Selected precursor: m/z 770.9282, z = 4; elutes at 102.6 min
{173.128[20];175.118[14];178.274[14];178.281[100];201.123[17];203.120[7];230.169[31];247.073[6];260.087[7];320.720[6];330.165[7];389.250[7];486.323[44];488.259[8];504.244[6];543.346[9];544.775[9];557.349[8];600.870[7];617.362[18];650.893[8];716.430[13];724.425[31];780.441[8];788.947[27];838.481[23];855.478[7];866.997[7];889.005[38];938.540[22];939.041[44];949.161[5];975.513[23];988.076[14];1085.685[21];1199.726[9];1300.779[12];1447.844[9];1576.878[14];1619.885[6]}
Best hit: GAK[+229.1629]MVGSDMVVTVEFTNPLK[+229.1629]ETLR
Probability: 99%
Mass error: +0.7 ppm | Share of listed intensity explained: 75% | Backbone bonds with an ion: 15 of 23 | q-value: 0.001
Annotated peaks:
- y1, 175.118
- y3, 389.250
- y7, 1085.685
- y7²⁺, 543.346
- y8, 1199.726
- y9, 1300.779
- y9²⁺, 650.893
- y10, 1447.844
- y10²⁺, 724.425
- y11, 1576.878
- y11²⁺, 788.947
- y12²⁺, 838.481
- y13²⁺, 889.005
- y14²⁺, 938.540
- y15²⁺, 988.076
- b3, 486.323
- b4, 617.362
- b5, 716.430
- b8, 975.513
- b8²⁺, 488.259
- y11-NH3²⁺, 780.441
- b9-H2O²⁺, 544.775
- internal VT-CO, 173.128
- internal VT, 201.123
- internal DM, 247.073
- internal GSD, 260.087
- internal TVE, 330.165
- tag ion, 230.169
- y14²⁺ iso1, 939.041

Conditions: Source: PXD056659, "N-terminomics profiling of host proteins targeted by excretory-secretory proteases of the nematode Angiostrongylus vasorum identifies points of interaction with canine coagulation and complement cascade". The study covers Canis lupus familiaris and Angiostrongylus vasorum. The study asks which canine blood proteins are cleaved by excretory/secretory proteins (ESP, containing proteases) of the nematode Angiostrongylus vasorum. Plasma and serum from 5 healthy dogs were incubated with ESP or PBS. N-terminal peptides were enriched by TAILS with TMT10plex labelling, so each run holds all 10 samples of one material, injected in technical triplicate. The sample: material: serum; health: healthy; tmt channels: Angiostrongylus vasorum ESP-treated and PBS control, 5 dogs each; extract: post-polymer N-terminal peptides (TAILS). Protease for the digest: trypsin. Fragment spectra were generated by HCD and measured on Orbitrap Fusion Lumos.